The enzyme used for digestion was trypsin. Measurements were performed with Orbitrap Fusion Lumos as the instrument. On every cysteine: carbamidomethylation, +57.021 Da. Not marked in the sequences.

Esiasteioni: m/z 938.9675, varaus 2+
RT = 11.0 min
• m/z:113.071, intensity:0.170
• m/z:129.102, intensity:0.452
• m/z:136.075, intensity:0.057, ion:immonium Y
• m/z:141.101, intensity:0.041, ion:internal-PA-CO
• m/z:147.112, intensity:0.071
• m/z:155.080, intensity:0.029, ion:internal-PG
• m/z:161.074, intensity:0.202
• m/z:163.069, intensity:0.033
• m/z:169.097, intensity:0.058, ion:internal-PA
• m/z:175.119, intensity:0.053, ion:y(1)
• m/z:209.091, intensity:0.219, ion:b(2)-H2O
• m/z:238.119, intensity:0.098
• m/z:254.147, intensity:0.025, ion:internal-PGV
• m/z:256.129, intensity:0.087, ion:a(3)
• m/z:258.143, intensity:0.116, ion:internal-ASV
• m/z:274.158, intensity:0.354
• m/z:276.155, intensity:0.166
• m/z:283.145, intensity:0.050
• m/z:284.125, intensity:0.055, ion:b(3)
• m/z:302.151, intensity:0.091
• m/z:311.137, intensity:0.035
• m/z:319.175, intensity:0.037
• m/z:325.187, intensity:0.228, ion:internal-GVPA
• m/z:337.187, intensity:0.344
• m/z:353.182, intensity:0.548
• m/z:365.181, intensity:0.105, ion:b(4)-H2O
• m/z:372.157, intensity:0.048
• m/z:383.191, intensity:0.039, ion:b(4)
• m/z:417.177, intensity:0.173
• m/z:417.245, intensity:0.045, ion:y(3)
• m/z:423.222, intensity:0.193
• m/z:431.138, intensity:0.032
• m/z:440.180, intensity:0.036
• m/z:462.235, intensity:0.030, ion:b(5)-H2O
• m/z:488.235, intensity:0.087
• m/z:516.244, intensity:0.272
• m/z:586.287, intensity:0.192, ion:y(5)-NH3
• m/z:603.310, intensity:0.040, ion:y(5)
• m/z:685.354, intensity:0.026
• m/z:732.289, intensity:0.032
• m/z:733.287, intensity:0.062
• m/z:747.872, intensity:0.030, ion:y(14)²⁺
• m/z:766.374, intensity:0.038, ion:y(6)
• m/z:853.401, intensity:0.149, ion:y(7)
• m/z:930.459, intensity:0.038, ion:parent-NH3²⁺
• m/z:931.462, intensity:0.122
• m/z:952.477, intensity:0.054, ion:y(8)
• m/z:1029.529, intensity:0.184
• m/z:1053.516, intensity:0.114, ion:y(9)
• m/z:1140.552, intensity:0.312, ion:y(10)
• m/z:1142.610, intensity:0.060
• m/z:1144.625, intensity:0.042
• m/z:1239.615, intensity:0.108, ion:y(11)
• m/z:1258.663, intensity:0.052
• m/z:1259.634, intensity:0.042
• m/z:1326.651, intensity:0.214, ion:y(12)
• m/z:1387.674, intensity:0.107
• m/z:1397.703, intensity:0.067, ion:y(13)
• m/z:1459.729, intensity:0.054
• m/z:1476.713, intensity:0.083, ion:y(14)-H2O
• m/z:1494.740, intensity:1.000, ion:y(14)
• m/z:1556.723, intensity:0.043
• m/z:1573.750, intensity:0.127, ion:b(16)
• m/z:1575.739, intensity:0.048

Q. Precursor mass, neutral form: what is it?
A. The m/z less the proton mass (1.00728), all multiplied by 2, is 1875.920 Da.

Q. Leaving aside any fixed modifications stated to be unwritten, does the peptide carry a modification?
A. No reportable modification.

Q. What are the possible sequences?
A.
1) EPGVPASVSTVSYGELER [99%]

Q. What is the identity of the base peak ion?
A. Ion y(14) is the peak at m/z 1494.740: the last 14 residues (PASVSTVSYGELER), charge 1+.

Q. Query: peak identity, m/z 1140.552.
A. At m/z 1140.552: y(10), corresponding to the last 10 residues (STVSYGELER), charge 1+.

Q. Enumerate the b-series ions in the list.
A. b3, b4 and b16.